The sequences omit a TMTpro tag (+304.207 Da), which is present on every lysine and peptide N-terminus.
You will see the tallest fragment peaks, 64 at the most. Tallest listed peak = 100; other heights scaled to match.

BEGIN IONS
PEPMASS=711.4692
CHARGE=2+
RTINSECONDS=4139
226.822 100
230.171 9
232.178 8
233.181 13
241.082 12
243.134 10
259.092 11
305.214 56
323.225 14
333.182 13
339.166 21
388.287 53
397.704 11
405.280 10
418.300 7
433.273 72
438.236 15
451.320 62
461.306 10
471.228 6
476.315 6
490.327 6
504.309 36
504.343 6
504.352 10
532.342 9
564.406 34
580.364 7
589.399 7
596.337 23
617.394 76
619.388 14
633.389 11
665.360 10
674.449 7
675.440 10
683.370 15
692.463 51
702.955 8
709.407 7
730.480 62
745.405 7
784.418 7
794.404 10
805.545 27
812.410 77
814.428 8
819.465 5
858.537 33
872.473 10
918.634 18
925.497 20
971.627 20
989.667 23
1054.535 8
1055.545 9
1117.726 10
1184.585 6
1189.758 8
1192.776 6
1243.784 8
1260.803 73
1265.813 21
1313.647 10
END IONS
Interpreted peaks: [(451.320, "y(1)"), (564.406, "y(2)"), (692.463, "y(3)"), (805.545, "y(4)"), (918.634, "y(5)"), (989.667, "y(6)"), (433.273, "b(1)"), (504.309, "b(2)"), (617.394, "b(3)"), (730.480, "b(4)"), (858.537, "b(5)"), (971.627, "b(6)"), (674.449, "y(3)-H2O"), (675.440, "y(3)-NH3"), (405.280, "a(1)"), (476.315, "a(2)"), (589.399, "a(3)"), (702.955, "parent-NH3 2+"), (305.214, "tag ion")]
Leading candidate: QALIQLK (prob. 99%)
Modifications: only the fixed ones; Formula: C53[13C]14H118N12[15N]4O16; Calculated mass: 1420.9263 Da; Error: -1.7 ppm; Protein's organism: Bdellovibrio bacteriovorus; Observed mass: 1420.924 Da

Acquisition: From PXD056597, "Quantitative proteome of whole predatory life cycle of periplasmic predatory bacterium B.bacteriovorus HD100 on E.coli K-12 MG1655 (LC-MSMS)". Sample: Bdellovibrio bacteriovorus HD100. Sample details: strain: HD100 and K-12 MG1655; material: cell pellet; genotype: wild type; medium: Ca/HEPES buffer. The proteins were cleaved with trypsin. Instrument = Orbitrap Fusion Lumos.